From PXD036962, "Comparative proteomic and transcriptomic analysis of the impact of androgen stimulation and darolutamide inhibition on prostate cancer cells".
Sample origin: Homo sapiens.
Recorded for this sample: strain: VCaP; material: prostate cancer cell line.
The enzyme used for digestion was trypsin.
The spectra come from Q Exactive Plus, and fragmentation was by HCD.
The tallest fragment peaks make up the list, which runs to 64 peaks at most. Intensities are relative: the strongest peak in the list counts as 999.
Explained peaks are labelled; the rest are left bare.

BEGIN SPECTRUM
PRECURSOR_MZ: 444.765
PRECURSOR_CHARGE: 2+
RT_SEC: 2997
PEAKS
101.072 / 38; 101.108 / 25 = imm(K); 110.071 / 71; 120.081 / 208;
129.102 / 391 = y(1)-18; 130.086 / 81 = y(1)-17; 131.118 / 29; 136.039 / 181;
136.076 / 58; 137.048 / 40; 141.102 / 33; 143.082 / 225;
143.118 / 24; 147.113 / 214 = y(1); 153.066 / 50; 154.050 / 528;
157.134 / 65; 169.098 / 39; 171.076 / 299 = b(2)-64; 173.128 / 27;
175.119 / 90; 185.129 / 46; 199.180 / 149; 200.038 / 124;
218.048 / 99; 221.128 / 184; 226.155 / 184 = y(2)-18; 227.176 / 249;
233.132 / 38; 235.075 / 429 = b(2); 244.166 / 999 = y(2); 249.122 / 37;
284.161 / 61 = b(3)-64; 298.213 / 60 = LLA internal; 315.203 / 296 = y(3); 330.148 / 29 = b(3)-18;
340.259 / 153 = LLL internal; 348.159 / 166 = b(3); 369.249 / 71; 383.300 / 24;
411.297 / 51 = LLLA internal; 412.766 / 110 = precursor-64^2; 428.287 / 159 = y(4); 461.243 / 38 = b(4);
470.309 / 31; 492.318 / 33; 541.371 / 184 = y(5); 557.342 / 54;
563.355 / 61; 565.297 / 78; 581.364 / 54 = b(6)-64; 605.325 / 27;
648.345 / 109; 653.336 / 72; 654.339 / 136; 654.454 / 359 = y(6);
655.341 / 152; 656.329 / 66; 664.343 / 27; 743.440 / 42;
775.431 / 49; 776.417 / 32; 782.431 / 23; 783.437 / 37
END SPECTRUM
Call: SM[Oxidation]LLLAPK, probability 99%
Formula: C40H73N9O11S | Intensity explained: 54% | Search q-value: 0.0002 | Protein match: N-terminal kinase-like protein (SCYL1, Q96KG9) | Position in protein: 411-418 | Protein's organism: Homo sapiens | Precursor neutral mass: 887.515 Da | Stretches of unproven order: S1-M2